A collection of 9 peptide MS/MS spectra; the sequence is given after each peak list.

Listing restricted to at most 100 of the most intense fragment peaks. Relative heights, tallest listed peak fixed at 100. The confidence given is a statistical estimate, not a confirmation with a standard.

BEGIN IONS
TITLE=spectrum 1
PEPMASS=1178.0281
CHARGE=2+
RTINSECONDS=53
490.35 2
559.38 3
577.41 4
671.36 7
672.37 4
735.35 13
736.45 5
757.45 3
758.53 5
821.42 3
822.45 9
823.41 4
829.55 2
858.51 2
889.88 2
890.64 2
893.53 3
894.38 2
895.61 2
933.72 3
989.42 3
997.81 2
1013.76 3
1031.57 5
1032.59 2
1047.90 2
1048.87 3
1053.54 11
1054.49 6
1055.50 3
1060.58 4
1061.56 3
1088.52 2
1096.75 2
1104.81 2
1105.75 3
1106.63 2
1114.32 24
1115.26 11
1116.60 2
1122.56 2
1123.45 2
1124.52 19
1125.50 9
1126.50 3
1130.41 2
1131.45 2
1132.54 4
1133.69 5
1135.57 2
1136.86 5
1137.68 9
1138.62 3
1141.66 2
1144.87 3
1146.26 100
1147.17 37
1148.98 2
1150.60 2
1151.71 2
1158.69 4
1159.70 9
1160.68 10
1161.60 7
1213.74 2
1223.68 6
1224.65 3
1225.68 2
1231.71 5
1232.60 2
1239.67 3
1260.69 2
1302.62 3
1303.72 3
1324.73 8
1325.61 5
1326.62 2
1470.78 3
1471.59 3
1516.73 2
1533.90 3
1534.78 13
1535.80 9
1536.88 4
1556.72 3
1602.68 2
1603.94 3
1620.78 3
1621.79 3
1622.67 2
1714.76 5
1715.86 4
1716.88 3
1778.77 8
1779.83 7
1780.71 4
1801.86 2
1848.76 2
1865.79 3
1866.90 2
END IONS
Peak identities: y7 at 735.35 | y8 at 822.45 | y9 at 893.53 | y10 at 1053.54 | y11 at 1124.52 | y12 at 1223.68 | y13 at 1324.73 | y15 at 1534.78 | y17 at 1778.77 | b4 at 490.35 | b5 at 577.41 | b7 at 821.42 | b9 at 1031.57 | b10 at 1132.54 | b11 at 1231.71 | b12 at 1302.62 | b14 at 1533.90 | b15 at 1620.78 | b5-H2O at 559.38 | b11-H2O at 1213.74 | y7 isotope at 736.45 | y8 isotope at 823.41 | y9 isotope at 894.38 | b9 isotope at 1032.59 | y10 isotope at 1054.49 | y11 isotope at 1125.50 | y12 isotope at 1224.65 | b11 isotope at 1232.60 | b12 isotope at 1303.72 | y13 isotope at 1325.61 | y15 isotope at 1535.80 | b15 isotope at 1621.79 | y17 isotope at 1779.83
Suggested sequence: YPTQSPM(ox)PLTVAC(cam)ASPEM(ox)ASGK [almost certain, 99%]
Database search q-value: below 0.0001
Precursor neutral mass: 2354.042 Da

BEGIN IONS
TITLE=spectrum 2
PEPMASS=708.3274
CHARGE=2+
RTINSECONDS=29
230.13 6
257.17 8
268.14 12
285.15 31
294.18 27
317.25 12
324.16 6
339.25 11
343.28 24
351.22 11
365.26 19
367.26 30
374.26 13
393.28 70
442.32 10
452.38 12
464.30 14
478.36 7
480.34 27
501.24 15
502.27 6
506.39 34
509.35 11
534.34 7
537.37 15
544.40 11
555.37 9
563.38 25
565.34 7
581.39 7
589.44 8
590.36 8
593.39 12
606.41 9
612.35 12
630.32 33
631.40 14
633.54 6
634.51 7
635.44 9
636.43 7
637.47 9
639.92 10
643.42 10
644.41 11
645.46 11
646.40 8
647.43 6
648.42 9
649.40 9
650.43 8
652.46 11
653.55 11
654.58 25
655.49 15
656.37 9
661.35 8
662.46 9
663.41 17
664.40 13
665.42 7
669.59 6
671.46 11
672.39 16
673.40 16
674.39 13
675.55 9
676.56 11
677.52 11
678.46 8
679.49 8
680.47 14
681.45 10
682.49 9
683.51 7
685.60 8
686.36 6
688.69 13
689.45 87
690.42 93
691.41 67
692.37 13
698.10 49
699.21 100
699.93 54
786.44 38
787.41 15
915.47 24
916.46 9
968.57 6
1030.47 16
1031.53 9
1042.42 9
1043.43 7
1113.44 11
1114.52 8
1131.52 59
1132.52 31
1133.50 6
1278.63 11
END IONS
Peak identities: y3 at 374.26 | y5 at 590.36 | y6 at 689.45 | y7 at 786.44 | y8 at 915.47 | y9 at 1030.47 | y10 at 1131.52 | y11 at 1278.63 | y11++ at 639.92 | b2 at 285.15 | b4 at 501.24 | b5 at 630.32 | b9 at 1042.42 | b10 at 1113.44 | y6-NH3 at 672.39 | a2 at 257.17 | parent-H2O++ at 699.21 | b4 isotope at 502.27 | b5 isotope at 631.40 | y7 isotope at 787.41 | y8 isotope at 916.46 | y9 isotope at 1031.53 | b9 isotope at 1043.43 | y10 isotope at 1132.52
Suggested sequence: HFTDEPVTDAQR [almost certain, 99%]
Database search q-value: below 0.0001
Precursor neutral mass: 1414.640 Da

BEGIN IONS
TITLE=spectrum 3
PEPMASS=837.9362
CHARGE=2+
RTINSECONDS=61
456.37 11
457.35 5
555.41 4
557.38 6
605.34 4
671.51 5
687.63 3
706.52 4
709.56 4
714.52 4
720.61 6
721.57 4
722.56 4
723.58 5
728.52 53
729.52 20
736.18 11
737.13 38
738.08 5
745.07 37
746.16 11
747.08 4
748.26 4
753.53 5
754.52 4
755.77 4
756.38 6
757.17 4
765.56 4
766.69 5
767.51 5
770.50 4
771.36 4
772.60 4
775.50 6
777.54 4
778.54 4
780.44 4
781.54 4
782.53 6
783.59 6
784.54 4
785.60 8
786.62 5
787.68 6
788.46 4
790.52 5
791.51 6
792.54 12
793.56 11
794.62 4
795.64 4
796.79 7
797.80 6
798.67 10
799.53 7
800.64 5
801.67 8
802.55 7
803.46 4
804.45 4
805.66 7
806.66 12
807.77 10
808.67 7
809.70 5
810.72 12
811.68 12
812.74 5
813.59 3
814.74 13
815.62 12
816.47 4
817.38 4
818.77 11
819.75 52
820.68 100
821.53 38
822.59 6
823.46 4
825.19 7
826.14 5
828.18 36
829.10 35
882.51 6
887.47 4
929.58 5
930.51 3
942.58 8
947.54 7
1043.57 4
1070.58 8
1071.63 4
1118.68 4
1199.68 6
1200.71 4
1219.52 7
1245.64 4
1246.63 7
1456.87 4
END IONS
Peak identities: y4 at 456.37 | y5 at 557.38 | y6 at 671.51 | y7 at 728.52 | y9 at 942.58 | y10 at 1070.58 | y11 at 1199.68 | b5 at 605.34 | b8 at 947.54 | b10 at 1118.68 | b11 at 1219.52 | b7-NH3 at 817.38 | y7 isotope at 729.52 | y10 isotope at 1071.63 | y11 isotope at 1200.71
Suggested sequence: M(ox)NTLEQTIGNTPLVK [highly likely, 90%]
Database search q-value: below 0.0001
Precursor neutral mass: 1673.858 Da

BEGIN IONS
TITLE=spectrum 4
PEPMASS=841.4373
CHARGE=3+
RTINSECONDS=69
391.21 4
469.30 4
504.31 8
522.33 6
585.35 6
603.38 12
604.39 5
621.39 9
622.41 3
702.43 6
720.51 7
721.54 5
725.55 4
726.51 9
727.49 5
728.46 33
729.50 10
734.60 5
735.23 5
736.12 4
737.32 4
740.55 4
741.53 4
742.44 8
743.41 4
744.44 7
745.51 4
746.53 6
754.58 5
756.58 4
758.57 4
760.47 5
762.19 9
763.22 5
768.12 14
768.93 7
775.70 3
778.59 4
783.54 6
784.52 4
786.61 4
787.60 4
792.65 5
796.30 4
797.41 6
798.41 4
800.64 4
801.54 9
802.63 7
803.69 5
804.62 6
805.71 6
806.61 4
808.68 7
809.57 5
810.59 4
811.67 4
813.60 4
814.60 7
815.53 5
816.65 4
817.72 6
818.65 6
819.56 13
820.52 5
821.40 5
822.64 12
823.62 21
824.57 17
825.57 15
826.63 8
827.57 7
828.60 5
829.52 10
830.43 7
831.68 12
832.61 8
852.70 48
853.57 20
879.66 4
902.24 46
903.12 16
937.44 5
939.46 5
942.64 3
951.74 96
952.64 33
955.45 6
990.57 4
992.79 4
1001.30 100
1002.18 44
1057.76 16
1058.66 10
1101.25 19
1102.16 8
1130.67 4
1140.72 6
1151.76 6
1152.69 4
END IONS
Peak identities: y9 at 990.57 | y16++ at 852.70 | y17++ at 902.24 | y18++ at 951.74 | y19++ at 1001.30 | y20++ at 1057.76 | y21++ at 1101.25 | y22+++ at 768.12 | b5 at 522.33 | b6 at 621.39 | b7 at 720.51 | b8 at 819.56 | b16++ at 831.68 | y7-H2O at 728.46 | b5-H2O at 504.31 | b6-H2O at 603.38 | b8-H2O at 801.54 | b16-H2O++ or y23+++ at 822.64 | b6-H2O isotope at 604.39 | b6 isotope at 622.41 | y7-H2O isotope at 729.50 | b8 isotope at 820.52
Suggested sequence: GYTSLVVVPVGHHSVEDFNAGLPK [almost certain, 99%]
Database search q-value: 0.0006
Precursor neutral mass: 2521.290 Da

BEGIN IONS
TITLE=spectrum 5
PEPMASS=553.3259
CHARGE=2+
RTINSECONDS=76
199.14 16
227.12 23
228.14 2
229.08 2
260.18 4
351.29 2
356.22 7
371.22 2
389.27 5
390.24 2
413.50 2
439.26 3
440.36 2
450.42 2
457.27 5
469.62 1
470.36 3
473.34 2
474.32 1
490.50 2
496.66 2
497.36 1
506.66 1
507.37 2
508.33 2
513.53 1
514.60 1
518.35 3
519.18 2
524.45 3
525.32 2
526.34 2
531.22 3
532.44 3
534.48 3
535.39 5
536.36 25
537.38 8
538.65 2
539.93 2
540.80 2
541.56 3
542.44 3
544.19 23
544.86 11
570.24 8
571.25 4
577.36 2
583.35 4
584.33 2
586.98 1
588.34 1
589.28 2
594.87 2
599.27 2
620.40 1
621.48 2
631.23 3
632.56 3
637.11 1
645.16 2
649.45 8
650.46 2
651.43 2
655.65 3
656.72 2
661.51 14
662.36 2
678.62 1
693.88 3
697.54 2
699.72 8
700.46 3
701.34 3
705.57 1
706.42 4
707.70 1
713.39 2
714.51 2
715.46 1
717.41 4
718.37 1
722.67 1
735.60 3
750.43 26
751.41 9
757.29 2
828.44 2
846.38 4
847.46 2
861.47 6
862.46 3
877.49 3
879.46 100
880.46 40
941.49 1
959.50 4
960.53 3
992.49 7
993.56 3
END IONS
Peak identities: y2 at 260.18 | y3 at 389.27 | y4 at 536.36 | y5 at 649.45 | y6 at 750.43 | y7 at 879.46 | y8 at 992.49 | b2 at 227.12 | b3 at 356.22 | b4 at 457.27 | b5 at 570.24 | b6 at 717.41 | b7 at 846.38 | b8 at 959.50 | y4-H2O at 518.35 | y7-H2O at 861.47 | b4-H2O at 439.26 | a2 at 199.14 | parent-H2O++ at 544.19 | y4 isotope at 537.38 | b5 isotope at 571.25 | y5 isotope at 650.46 | b6 isotope at 718.37 | y6 isotope at 751.41 | b7 isotope at 847.46 | y7 isotope at 880.46 | b8 isotope at 960.53 | y8 isotope at 993.56
Suggested sequence: ILETLFEIK [almost certain, 99%]
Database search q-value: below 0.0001
Precursor neutral mass: 1104.637 Da

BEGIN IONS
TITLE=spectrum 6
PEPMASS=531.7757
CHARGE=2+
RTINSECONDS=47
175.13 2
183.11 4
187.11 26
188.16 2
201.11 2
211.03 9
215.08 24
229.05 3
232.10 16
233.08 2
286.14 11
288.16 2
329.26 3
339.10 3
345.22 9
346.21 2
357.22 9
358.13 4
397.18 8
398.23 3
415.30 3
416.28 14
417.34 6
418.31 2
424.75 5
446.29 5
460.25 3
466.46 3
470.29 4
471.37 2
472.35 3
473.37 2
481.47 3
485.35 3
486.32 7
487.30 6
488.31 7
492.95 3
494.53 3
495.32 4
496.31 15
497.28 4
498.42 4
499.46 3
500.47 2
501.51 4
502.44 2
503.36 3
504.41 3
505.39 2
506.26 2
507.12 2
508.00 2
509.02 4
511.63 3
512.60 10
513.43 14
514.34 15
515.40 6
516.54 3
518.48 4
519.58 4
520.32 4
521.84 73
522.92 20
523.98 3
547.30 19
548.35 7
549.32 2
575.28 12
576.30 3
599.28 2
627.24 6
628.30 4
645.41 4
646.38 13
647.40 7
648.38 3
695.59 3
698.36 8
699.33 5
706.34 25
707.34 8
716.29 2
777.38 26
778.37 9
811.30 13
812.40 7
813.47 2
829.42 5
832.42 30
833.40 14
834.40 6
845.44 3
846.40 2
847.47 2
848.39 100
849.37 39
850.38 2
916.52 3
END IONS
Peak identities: y4 at 446.29 | y5 at 575.28 | y6 at 706.34 | y7 at 777.38 | y8 at 848.39 | b2 at 215.08 | b3 at 286.14 | b4 at 357.22 | b5 at 488.31 | b8 at 845.44 | b9 at 916.52 | y2-NH3 at 201.11 | b4-H2O at 339.10 | b5-H2O at 470.29 | b6-H2O at 599.28 | a2 at 187.11 | a4 at 329.26 | y5 isotope at 576.30 | y6 isotope at 707.34 | y7 isotope at 778.37 | y8 isotope at 849.37
Suggested sequence: TLAAMEEVAK [highly likely, 95%]
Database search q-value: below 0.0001
Precursor neutral mass: 1061.537 Da

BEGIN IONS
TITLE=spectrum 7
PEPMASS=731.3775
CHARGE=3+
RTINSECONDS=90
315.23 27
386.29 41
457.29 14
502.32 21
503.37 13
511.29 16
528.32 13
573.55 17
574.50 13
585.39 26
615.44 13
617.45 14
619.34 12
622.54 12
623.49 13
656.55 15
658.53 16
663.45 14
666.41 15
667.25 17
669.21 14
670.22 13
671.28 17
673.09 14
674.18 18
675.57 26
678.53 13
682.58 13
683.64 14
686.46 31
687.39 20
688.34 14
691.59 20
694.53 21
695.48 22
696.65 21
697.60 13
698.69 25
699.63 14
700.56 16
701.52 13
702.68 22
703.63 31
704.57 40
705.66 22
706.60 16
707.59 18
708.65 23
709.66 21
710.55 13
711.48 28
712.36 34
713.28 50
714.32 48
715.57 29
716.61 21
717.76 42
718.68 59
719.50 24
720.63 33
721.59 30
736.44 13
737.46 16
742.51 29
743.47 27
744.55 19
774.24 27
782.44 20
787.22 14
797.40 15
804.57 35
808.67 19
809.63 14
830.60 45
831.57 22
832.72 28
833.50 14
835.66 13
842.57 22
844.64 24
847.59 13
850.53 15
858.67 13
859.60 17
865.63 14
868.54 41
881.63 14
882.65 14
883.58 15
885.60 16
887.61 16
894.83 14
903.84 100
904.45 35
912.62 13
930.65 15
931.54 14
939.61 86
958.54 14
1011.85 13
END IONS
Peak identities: y3 at 315.23 | y4 at 386.29 | y6 at 528.32 | y7 at 585.39 | y8 at 656.55 | y10 at 842.57 | y15++ at 694.53 | b7 at 658.53 | b14++ at 704.57 | b16++ at 804.57 | b18++ at 868.54 | b19++ at 903.84 | b20++ at 939.61 | y5 or y11++ at 457.29
Suggested sequence: VSTGSLIM(ox)VFEVAGEAGAAAPAK [highly likely, 90%]
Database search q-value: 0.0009
Precursor neutral mass: 2191.111 Da

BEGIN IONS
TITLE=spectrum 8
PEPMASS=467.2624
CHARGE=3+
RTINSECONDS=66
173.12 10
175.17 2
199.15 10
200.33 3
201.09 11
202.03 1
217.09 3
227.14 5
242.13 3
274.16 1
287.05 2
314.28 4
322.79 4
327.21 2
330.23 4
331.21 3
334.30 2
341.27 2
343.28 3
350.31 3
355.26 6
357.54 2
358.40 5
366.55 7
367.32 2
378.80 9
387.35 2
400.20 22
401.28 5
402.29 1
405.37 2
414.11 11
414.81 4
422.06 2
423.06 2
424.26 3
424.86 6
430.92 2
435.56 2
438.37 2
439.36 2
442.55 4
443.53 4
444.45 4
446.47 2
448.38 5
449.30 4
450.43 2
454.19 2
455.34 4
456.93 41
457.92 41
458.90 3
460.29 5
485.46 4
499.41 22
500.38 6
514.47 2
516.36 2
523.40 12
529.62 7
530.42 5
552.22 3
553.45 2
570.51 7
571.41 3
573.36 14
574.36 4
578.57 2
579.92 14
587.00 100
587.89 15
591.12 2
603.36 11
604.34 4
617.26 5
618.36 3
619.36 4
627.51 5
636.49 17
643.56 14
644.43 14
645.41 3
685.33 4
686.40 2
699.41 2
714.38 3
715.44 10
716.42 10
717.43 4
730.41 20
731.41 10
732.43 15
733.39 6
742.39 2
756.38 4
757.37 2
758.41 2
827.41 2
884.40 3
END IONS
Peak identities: y4 at 460.29 | y5 at 573.36 | y6 at 644.43 | y7 at 715.44 | y10++ at 523.40 | y11++ at 579.92 | y12++ at 636.49 | b4 at 355.26 | b7 at 685.33 | b8 at 756.38 | b8++ at 378.80 | b9 at 827.41 | y9-H2O++ at 456.93 | y5 isotope at 574.36 | y6 isotope at 645.41 | b7 isotope at 686.40 | b8 isotope at 757.37
Suggested sequence: GALIDSQAAIEALK [almost certain, 99%]
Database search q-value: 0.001
Precursor neutral mass: 1398.765 Da

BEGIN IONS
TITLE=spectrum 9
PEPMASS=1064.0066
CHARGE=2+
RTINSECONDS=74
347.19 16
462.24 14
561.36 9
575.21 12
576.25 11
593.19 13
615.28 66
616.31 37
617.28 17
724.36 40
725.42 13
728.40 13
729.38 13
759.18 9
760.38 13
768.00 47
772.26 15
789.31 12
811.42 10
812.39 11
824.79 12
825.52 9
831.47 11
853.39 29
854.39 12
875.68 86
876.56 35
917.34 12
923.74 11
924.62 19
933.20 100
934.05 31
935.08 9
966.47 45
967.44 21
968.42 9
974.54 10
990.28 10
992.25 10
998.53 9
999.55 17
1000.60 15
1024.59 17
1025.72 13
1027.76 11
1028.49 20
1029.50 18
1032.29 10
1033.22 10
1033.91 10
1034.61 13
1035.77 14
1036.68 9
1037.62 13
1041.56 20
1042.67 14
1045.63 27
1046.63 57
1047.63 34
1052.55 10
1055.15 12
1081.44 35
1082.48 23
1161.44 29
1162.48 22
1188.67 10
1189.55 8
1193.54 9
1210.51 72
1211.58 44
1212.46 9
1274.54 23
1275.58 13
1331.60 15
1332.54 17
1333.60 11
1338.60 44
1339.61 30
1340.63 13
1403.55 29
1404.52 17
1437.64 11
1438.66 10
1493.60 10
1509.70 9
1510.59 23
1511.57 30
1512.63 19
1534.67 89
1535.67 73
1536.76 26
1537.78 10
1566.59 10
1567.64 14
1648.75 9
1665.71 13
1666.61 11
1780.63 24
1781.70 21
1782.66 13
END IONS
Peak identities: y3 at 347.19 | y4 at 462.24 | y5 at 561.36 | y6 at 724.36 | y7 at 853.39 | y8 at 966.47 | y9 at 1081.44 | y10 at 1210.51 | y11 at 1338.60 | y12 at 1437.64 | y13 at 1534.67 | y13++ at 768.00 | y14 at 1648.75 | y15++ at 875.68 | y16++ at 933.20 | b5 at 593.19 | b7 at 789.31 | b8 at 917.34 | b10 at 1161.44 | b11 at 1274.54 | b12 at 1403.55 | b13 at 1566.59 | b14 at 1665.71 | b15 at 1780.63 | y10-NH3 at 1193.54 | b5-H2O at 575.21 | b7-NH3 at 772.26 | b9-H2O at 1028.49 | parent-H2O++ at 1055.15 | y6 isotope at 725.42 | y7 isotope at 854.39 | y8 isotope at 967.44 | y9 isotope at 1082.48 | b10 isotope at 1162.48 | y10 isotope at 1211.58 | b11 isotope at 1275.58 | y11 isotope at 1339.61 | b12 isotope at 1404.52 | y12 isotope at 1438.66 | y13 isotope at 1535.67 | b14 isotope at 1666.61 | b15 isotope at 1781.70
Suggested sequence: FDDTNPVKEDIEYVDSIK [almost certain, 99%]
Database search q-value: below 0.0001
Precursor neutral mass: 2125.999 Da

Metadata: Cells pelleted and boiled in SDS buffer; SDS-PAGE with six gel slices per lane; TCEP reduction, iodoacetamide alkylation, trypsin digestion; label-free HPLC-ESI-MS/MS on an LTQ Orbitrap Velos Pro. The sample was digested using trypsin. The instrument used was LTQ Orbitrap Velos. Fragment tolerance: 0.5 m/z.